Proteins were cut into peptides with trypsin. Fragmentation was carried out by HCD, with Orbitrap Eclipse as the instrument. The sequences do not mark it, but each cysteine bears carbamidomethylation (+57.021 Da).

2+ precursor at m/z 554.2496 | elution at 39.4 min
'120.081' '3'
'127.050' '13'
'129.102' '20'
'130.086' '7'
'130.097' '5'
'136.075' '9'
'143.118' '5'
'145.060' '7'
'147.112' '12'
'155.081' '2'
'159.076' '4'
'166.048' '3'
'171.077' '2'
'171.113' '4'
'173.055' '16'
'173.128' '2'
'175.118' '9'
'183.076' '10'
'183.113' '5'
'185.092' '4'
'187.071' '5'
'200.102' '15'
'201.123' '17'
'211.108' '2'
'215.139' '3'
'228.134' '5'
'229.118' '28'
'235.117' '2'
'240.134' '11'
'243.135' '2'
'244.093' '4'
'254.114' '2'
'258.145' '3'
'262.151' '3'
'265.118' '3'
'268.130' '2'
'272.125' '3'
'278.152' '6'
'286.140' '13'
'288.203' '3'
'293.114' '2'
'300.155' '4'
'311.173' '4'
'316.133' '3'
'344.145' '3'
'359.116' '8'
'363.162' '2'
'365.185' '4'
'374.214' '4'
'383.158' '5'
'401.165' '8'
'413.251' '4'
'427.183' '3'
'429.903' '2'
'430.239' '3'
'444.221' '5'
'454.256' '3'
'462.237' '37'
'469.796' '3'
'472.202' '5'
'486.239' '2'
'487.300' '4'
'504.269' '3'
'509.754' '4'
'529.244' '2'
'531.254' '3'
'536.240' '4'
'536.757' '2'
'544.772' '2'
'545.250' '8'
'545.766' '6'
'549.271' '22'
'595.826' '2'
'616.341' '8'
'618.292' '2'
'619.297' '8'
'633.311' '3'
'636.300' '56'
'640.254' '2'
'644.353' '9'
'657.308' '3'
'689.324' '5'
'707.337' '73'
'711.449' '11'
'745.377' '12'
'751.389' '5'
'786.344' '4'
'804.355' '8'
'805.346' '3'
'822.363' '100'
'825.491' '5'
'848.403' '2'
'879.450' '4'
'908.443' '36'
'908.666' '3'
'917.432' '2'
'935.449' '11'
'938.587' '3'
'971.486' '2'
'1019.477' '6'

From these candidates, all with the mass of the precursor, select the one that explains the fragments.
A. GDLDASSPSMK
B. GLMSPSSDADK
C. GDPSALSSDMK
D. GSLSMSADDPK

A

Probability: 99%
Peaks accounted for:
- y1-H2O, 129.102
- y1-NH3, 130.086
- a2, 145.060
- y1, 147.112
- internal AS, 159.076
- b2, 173.055
- internal SP, 185.092
- internal DA, 187.071
- internal DL-CO, 201.123
- internal DL, 229.118
- internal SSP-H2O, 254.114
- a3, 258.145
- b3-H2O, 268.130
- internal SSP, 272.125
- y2, 278.152
- b3, 286.140
- internal LDA, 300.155
- internal PSM, 316.133
- internal DLD, 344.145
- y3, 365.185
- b4-H2O, 383.158
- b4, 401.165
- y4, 462.237
- b5, 472.202
- y5-H2O, 531.254
- precursor-H2O²⁺, 545.250
- y5, 549.271
- y6-H2O, 618.292
- y6, 636.300
- y7-H2O, 689.324
- y7, 707.337
- y8-H2O, 804.355
- y8, 822.363
- y9-H2O, 917.432
- y9, 935.449
Probably co-isolated: AQYEEIAQR [z=2] - y1 175.118, b2 200.102, y3 374.214, y4 487.300, y5 616.341, y6 745.377, y7 908.443